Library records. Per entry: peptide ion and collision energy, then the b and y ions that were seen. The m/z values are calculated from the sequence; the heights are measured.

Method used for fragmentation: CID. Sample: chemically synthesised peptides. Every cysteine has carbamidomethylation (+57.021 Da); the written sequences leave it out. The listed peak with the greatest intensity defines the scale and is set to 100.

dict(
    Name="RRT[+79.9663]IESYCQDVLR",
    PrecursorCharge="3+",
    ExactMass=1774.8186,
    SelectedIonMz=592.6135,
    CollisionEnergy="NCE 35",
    mz=[1282.610, 1169.526, 1040.483, 986.445, 953.451, 823.382, 810.366, 801.361, 790.388, 744.819, 736.350, 732.315, 695.284, 641.808, 637.771, 630.357, 607.308, 585.266, 573.742, 520.745, 502.298, 494.224, 493.726, 477.229, 412.195, 395.697, 387.271, 368.679, 315.682, 313.210, 304.157, 288.203, 247.615, 194.139, 175.119],
    intensity=[14, 11, 50, 7, 24, 4, 11, 18, 57, 13, 27, 5, 46, 34, 18, 54, 3, 7, 29, 16, 46, 33, 29, 20, 38, 16, 62, 100, 8, 8, 4, 13, 36, 2, 12],
    ion=["y10", "y9", "y8", "b7", "y7", "b6", "y12^2", "b12^2", "y6", "b11^2", "b5", "y11^2", "b10^2", "y10^2", "b9^2", "y5", "b4", "y9^2", "b8^2", "y8^2", "y4", "b3", "b7^2", "y7^2", "b6^2", "y6^2", "y3", "b5^2", "y5^2", "b2", "b4^2", "y2", "b3^2", "y3^2", "y1"]
)

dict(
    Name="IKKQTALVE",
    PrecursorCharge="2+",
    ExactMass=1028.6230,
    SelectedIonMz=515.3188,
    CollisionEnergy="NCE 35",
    mz=[916.546, 882.577, 788.451, 783.509, 670.425, 660.356, 599.388, 532.298, 498.340, 458.777, 441.792, 431.250, 392.258, 370.281, 360.213, 247.129, 242.186, 148.060],
    intensity=[1, 15, 35, 32, 14, 3, 7, 1, 10, 17, 100, 3, 8, 3, 2, 14, 8, 2],
    ion=["y8", "b8", "y7", "b7", "b6", "y6", "b5", "y5", "b4", "y8^2", "b8^2", "y4", "b7^2", "b3", "y3", "y2", "b2", "y1"]
)

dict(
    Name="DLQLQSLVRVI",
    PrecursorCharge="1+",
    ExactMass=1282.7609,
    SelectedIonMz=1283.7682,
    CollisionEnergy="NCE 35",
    mz=[1168.741, 1152.674, 1055.657, 1053.605, 927.599, 897.504, 814.515, 798.436, 686.456, 685.352, 599.424, 470.261],
    intensity=[100, 9, 7, 19, 2, 3, 1, 1, 2, 1, 1, 1],
    ion=["y10", "b10", "y9", "b9", "y8", "b8", "y7", "b7", "y6", "b6", "y5", "b4"]
)

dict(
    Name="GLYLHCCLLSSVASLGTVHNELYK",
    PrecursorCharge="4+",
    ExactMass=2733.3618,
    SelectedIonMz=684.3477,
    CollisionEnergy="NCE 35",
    mz=[1130.549, 1017.464, 916.955, 916.002, 904.380, 866.431, 859.460, 855.426, 837.921, 803.405, 801.072, 781.379, 763.377, 759.402, 737.863, 717.691, 715.886, 702.344, 666.346, 652.810, 630.833, 609.294, 587.317, 584.319, 573.309, 565.778, 552.303, 535.614, 530.775, 509.236, 502.264, 452.694, 334.176],
    intensity=[3, 12, 1, 3, 3, 2, 34, 43, 3, 100, 12, 3, 7, 34, 5, 1, 25, 5, 45, 6, 19, 6, 7, 1, 6, 21, 17, 1, 9, 22, 3, 2, 1],
    ion=["b9", "b8", "b17^2", "y17^2", "b7", "b16^2", "y16^2", "y22^3", "b15^2", "y6", "y21^3", "b14^2", "y20^3", "y14^2", "b13^2", "y19^3", "y13^2", "b12^2", "y5", "b11^2", "y11^2", "b10^2", "y10^2", "b5", "y16^3", "b9^2", "y4", "y15^3", "y9^2", "b8^2", "y8^2", "b7^2", "b3"]
)

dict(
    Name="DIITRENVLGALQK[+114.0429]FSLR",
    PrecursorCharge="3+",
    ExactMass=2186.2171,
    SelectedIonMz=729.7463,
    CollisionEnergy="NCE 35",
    mz=[1423.790, 1295.732, 1246.727, 1182.648, 1133.643, 1111.611, 1076.621, 1054.589, 1036.602, 1007.060, 1005.584, 980.060, 950.518, 941.505, 923.518, 907.002, 892.500, 872.995, 842.437, 833.468, 764.441, 712.399, 673.401, 648.370, 623.867, 599.351, 591.828, 567.325, 556.309, 538.814, 527.798, 522.303, 503.296, 471.256, 446.754, 443.250, 421.722, 382.724, 375.235, 342.202, 300.179, 288.203, 261.655, 229.118],
    intensity=[9, 18, 5, 45, 39, 14, 9, 42, 5, 15, 29, 23, 6, 66, 6, 14, 100, 16, 18, 13, 65, 26, 15, 11, 23, 21, 43, 23, 24, 11, 7, 76, 25, 15, 9, 2, 4, 1, 25, 3, 2, 8, 2, 4],
    ion=["b13", "b12", "y10", "b11", "y9", "b10", "y8", "b9", "y17^2", "b17^2", "y7", "y16^2", "b16^2", "b8", "y15^2", "b15^2", "y6", "y14^2", "b7", "b14^2", "y5", "b13^2", "y11^2", "b12^2", "y10^2", "b5", "b11^2", "y9^2", "b10^2", "y8^2", "b9^2", "y4", "y7^2", "b8^2", "y6^2", "b4", "b7^2", "y5^2", "y3", "b3", "b5^2", "y2", "y4^2", "b2"]
)

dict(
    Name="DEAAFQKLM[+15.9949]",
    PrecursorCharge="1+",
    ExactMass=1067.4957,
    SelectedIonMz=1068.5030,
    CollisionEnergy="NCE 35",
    mz=[953.476, 903.457, 824.433, 790.373, 753.396, 682.359, 662.278, 535.291, 534.219, 407.232, 387.151, 316.114],
    intensity=[26, 100, 16, 18, 9, 9, 15, 6, 6, 9, 3, 2],
    ion=["y8", "b8", "y7", "b7", "y6", "y5", "b6", "y4", "b5", "y3", "b4", "b3"]
)

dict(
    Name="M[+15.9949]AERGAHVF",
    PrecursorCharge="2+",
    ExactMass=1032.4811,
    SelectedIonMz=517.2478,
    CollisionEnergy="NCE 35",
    mz=[769.341, 686.373, 632.282, 504.223, 443.730, 434.708, 402.214, 385.174, 265.155, 166.086],
    intensity=[24, 2, 8, 1, 8, 86, 12, 100, 7, 1],
    ion=["b7", "y6", "b6", "b4", "y8^2", "b8^2", "y3", "b7^2", "y2", "y1"]
)

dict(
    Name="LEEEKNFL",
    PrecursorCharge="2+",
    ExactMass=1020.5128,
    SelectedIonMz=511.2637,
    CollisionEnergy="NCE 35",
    mz=[908.436, 890.425, 779.393, 743.357, 650.351, 629.314, 521.308, 501.219, 454.722, 445.716, 393.213, 390.200, 372.177, 279.170, 243.134],
    intensity=[7, 28, 100, 10, 18, 3, 7, 6, 6, 26, 1, 3, 9, 6, 49],
    ion=["y7", "b7", "y6", "b6", "y5", "b5", "y4", "b4", "y7^2", "b7^2", "y3", "y6^2", "b3", "y2", "b2"]
)

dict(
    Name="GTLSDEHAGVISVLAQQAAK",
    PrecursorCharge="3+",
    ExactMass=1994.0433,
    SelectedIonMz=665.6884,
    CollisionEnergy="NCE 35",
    mz=[1266.632, 1184.700, 1167.564, 1080.532, 1028.610, 967.448, 924.976, 918.994, 915.526, 889.458, 868.380, 862.452, 853.939, 828.494, 818.936, 811.358, 789.910, 761.423, 740.321, 729.425, 725.880, 696.902, 690.362, 633.820, 628.372, 616.341, 603.262, 592.854, 584.286, 564.343, 545.304, 540.770, 514.809, 484.228, 474.219, 458.267, 417.246, 414.751, 365.216, 359.193, 289.187, 218.150],
    intensity=[5, 3, 4, 7, 2, 9, 71, 3, 27, 69, 5, 5, 23, 13, 3, 3, 23, 2, 4, 72, 34, 2, 39, 48, 4, 100, 5, 2, 14, 2, 45, 10, 5, 5, 3, 6, 17, 3, 5, 2, 8, 9],
    ion=["b13", "y12", "b12", "b11", "y10", "b10", "b19^2", "y18^2", "y9", "b18^2", "b9", "y17^2", "b17^2", "y8", "y16^2", "b8", "b16^2", "y15^2", "b7", "y7", "b15^2", "y14^2", "b14^2", "b13^2", "y13^2", "y6", "b6", "y12^2", "b12^2", "y11^2", "y5", "b11^2", "y10^2", "b10^2", "b5", "y9^2", "y4", "y8^2", "y7^2", "b4", "y3", "y2"]
)

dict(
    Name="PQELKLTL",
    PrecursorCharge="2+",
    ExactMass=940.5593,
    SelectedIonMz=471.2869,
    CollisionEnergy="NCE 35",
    mz=[844.514, 810.472, 716.455, 709.424, 596.340, 587.413, 422.761, 405.740, 355.161, 346.234, 233.150, 226.119],
    intensity=[16, 34, 100, 38, 24, 32, 8, 96, 40, 16, 38, 62],
    ion=["y7", "b7", "y6", "b6", "b5", "y5", "y7^2", "b7^2", "b3", "y3", "y2", "b2"]
)

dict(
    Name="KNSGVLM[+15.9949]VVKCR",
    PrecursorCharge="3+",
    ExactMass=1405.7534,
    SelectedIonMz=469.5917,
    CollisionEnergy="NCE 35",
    mz=[921.501, 808.417, 746.387, 661.381, 639.836, 616.828, 599.351, 582.815, 562.313, 539.299, 510.788, 486.267, 463.245, 461.254, 404.712, 387.199, 373.697, 335.150, 331.194, 330.177, 281.660, 175.119],
    intensity=[1, 1, 2, 6, 100, 2, 6, 34, 7, 4, 2, 2, 13, 17, 4, 2, 3, 4, 2, 1, 3, 2],
    ion=["y7", "y6", "b7", "y5", "y11^2", "b11^2", "b6", "y10^2", "y4", "y9^2", "y8^2", "b5", "y3", "y7^2", "y6^2", "b4", "b7^2", "y2", "y5^2", "b3", "y4^2", "y1"]
)

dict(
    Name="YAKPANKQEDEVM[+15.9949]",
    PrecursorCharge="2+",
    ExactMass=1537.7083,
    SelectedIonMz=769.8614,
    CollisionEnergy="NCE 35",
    mz=[1373.670, 1304.615, 1274.601, 1176.520, 1145.559, 1079.467, 1030.532, 1008.430, 901.489, 894.387, 773.430, 688.330, 687.338, 652.811, 645.336, 638.234, 588.764, 573.283, 531.293, 515.769, 509.191, 394.164, 363.203, 265.122],
    intensity=[15, 1, 17, 100, 18, 3, 11, 5, 4, 6, 2, 41, 67, 44, 6, 14, 5, 4, 3, 2, 2, 2, 6, 6],
    ion=["b12", "y11", "b11", "y10", "b10", "y9", "b9", "y8", "b8", "y7", "b7", "y12^2", "b12^2", "y11^2", "b6", "y5", "y10^2", "b10^2", "b5", "b9^2", "y4", "y3", "b3", "y2"]
)

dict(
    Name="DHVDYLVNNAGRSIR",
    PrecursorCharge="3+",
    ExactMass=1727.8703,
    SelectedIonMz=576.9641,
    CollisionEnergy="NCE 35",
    mz=[743.336, 738.900, 689.365, 631.852, 630.252, 571.267, 550.320, 493.778, 467.188, 444.244, 352.162, 253.093],
    intensity=[4, 100, 89, 33, 2, 4, 11, 12, 4, 4, 12, 30],
    ion=["b6", "y13^2", "y12^2", "y11^2", "b5", "b10^2", "y10^2", "y9^2", "b4", "y8^2", "b3", "b2"]
)